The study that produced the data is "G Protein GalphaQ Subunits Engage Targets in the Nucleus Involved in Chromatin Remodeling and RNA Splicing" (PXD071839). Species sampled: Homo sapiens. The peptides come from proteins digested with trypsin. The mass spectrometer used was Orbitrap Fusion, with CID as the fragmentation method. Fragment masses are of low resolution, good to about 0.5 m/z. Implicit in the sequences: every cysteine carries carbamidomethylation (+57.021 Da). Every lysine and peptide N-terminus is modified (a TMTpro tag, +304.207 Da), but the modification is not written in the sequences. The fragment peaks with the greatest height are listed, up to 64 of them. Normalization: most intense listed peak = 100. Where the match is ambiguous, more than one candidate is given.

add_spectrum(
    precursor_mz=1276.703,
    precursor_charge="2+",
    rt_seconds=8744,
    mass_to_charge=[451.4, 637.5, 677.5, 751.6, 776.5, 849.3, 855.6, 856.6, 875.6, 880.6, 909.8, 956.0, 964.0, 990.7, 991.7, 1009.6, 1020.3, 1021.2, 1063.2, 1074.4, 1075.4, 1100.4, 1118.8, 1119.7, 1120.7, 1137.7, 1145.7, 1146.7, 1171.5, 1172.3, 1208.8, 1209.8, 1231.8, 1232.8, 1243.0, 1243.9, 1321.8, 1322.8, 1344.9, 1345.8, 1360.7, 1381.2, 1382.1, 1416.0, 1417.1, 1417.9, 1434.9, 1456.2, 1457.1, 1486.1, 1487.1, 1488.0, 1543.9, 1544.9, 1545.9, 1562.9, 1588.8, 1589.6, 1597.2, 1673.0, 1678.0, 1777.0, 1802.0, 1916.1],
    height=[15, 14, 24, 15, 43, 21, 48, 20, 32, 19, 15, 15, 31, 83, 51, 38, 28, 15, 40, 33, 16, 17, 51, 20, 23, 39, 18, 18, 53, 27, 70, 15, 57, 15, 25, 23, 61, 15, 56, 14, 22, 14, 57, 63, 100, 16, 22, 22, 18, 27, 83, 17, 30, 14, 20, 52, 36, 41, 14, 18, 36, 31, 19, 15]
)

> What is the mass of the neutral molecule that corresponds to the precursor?
Computed: 2551.391 Da. Method: (m/z − 1.00728) × 2.

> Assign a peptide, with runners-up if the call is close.
EATAVVDQILAQEENWK (99%)

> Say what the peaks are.
b(7) (990.7), y(7) (1208.8), b(11) (1416.0), y(8) (1321.8), b(9) (1231.8), b(10) (1344.9), y(10) (1562.9), b(8) (1118.8), b(7) isotope (991.7), b(5) (776.5), y(6) (1137.7), y(5) (1009.6), y(11) (1678.0), b(6) (875.6), y(12) (1777.0), b(12) (1543.9), b(4) (677.5), y(6)-NH3 (1120.7), y(9) (1434.9), y(10)-NH3 (1545.9), y(4) (880.6), b(14) (1802.0), b(13) (1673.0), y(8) isotope (1322.8), y(1) (451.4), b(15) (1916.1), b(9) isotope (1232.8), y(7) isotope (1209.8), y(3) (751.6), b(10) isotope (1345.8), y(2) (637.5)

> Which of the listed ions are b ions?
b4, b5, b6, b7, b8, b9, b10, b11, b12, b13, b14 and b15.

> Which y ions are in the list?
y1, y2, y3, y4, y5, y6, y7, y8, y9, y10, y11 and y12.